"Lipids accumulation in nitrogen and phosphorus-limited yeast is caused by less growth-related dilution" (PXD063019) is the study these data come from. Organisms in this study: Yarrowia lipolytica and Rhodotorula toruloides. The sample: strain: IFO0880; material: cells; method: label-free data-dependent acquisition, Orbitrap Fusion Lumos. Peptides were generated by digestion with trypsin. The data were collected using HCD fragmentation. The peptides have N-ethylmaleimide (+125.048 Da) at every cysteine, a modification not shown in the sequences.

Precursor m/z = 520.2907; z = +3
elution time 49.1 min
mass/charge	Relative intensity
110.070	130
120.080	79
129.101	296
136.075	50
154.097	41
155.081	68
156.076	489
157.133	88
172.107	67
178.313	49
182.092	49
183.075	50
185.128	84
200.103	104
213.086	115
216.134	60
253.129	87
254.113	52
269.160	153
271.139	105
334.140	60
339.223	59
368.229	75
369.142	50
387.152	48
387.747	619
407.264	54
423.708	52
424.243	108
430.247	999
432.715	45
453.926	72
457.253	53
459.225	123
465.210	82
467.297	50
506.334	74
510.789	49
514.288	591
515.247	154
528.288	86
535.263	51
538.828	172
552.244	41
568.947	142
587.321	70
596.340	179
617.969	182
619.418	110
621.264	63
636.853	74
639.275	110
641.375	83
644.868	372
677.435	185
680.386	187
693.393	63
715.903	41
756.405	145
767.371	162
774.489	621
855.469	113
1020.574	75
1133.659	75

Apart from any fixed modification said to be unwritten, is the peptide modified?
No reportable modification.

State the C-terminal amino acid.
H = histidine.

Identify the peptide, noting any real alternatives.
QAAPDSSKPPLVVLH, 99%

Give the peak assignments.
430.25: y12^3; 774.49: y7; 387.75: y7^2; 514.29: precursor-H2O^3; 156.08: y1; 644.87: y12^2; 680.39: y13^2; 677.44: y6; 596.34: y11^2; 538.83: y10^2; 767.37: b8-H2O; 515.25: internal PDSSK; 269.16: y2; 110.07: immonium H; 213.09: internal PD; 639.28: b7-H2O; 619.42: internal PPLVVL; 271.14: b3; 200.10: b2; 253.13: b3-H2O; 465.21: b5-H2O; 368.23: y3; 506.33: internal PPLVV; 636.85: b13-H2O^2; 453.93: y13^3; 587.32: b12-H2O^2; 172.11: a2; 693.39: b14-H2O^2; 216.13: internal SK; 339.22: y6^2; 407.26: internal PPLV; 254.11: b3-NH3; 467.30: y4; 183.08: b2-NH3; 182.09: b2-H2O; 387.15: internal PDSS; 432.72: b9-H2O^2; 715.90: y14^2; 552.24: b6-H2O